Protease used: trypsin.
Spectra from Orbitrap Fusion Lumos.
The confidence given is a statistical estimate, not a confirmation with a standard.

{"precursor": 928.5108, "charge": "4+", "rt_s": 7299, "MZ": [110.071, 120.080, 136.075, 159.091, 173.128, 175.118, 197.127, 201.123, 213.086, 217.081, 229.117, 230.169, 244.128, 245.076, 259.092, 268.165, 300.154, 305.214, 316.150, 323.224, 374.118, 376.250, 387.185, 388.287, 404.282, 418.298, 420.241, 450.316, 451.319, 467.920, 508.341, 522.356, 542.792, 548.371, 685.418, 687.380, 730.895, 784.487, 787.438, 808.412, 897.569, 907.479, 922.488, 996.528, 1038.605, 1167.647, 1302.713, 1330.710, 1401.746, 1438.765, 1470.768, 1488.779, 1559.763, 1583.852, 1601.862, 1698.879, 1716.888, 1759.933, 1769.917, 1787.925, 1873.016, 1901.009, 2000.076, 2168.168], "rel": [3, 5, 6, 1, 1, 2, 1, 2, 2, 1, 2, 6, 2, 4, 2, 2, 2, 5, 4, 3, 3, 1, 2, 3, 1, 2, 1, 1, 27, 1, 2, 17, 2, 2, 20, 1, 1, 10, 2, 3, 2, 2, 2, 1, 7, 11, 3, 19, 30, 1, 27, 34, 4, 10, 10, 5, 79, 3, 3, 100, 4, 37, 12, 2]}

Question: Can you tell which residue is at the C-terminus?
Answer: K (lysine).

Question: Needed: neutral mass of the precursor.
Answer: 3710.014 Da, obtained as 4 × (m/z − 1.00728).

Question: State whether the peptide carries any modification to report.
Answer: Yes, specifically a TMTpro tag on the N-terminus, a TMTpro tag on K1 and a TMTpro tag on K26.

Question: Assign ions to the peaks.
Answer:
- 136.08: immonium Y
- 173.13: int SI-CO
- 201.12: int SI
- 217.08: int ED-CO
- 229.12: int ID
- 244.13: int SVG
- 245.08: int ED
- 259.09: int EE
- 300.15: int IDA
- 305.21: cleaved tag
- 316.15: int SID
- 374.12: int EDE
- 387.19: int ASID
- 451.32: y1
- 522.36: y2
- 685.42: y3
- 784.49: y4
- 897.57: y5
- 1038.61: b4
- 1167.65: b5
- 1302.71: a6
- 1330.71: b6
- 1401.75: b7
- 1470.77: b8-H2O
- 1488.78: b8
- 1583.85: b9-H2O
- 1601.86: b9
- 1698.88: b10-H2O
- 1716.89: b10
- 1759.93: a11
- 1769.92: b11-H2O
- 1787.93: b11
- 1873.02: a12
- 1901.01: b12
- 2000.08: b13
- 2168.17: b15-H2O

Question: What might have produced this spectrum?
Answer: (tmtpro)-K(tmtpro)GEDEYASIDAIVVSVGVDEEIVYAK(tmtpro)
ID confidence: secure

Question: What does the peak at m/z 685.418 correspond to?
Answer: m/z 685.418 is identified as y3, representing the last 3 residues (YAK), charge 1+.

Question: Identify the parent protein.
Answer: FACT complex subunit SPT16 (Supt16h, Q920B9), residues 23 to 48; number of other genes with the same peptide: 1.

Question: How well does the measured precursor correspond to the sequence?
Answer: Theory gives m/z 928.5104; the error is then +0.5 ppm.

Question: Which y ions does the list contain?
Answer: y1, y2, y3, y4 and y5.